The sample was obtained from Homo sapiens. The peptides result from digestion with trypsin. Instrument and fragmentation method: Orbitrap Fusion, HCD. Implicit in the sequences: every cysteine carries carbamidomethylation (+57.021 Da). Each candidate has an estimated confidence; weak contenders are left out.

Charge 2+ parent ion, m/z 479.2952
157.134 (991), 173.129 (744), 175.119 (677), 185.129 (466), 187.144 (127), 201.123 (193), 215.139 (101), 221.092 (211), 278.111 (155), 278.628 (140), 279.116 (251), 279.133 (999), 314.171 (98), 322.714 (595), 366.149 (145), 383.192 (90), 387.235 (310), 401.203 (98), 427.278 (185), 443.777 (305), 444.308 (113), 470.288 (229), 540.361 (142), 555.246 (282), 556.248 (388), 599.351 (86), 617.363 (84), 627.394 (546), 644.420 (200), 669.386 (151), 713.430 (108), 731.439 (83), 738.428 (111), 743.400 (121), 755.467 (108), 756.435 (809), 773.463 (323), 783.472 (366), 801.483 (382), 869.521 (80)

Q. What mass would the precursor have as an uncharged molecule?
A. 956.576 Da = 2 × (m/z − 1.00728).

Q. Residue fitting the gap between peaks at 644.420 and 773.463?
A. The difference is 129.043, which corresponds to glutamate (E), residue mass 129.043.

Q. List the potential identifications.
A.
1) ALESILRR [very strong, 99%]

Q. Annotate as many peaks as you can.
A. a2 = 157.134 | SI-CO internal = 173.129 | y1 = 175.119 | b2 = 185.129 | SI internal = 201.123 | b3 = 314.171 | y5 2+ = 322.714 | b4-H2O = 383.192 | y6 2+ = 387.235 | b4 = 401.203 | y3-NH3 = 427.278 | y7 2+ = 443.777 | y3 = 444.308 | parent-H2O 2+ = 470.288 | y4-NH3 = 540.361 | y5-NH3 = 627.394 | y5 = 644.420 | y6-NH3 = 756.435 | y6 = 773.463 | b7 = 783.472 | y7-NH3 = 869.521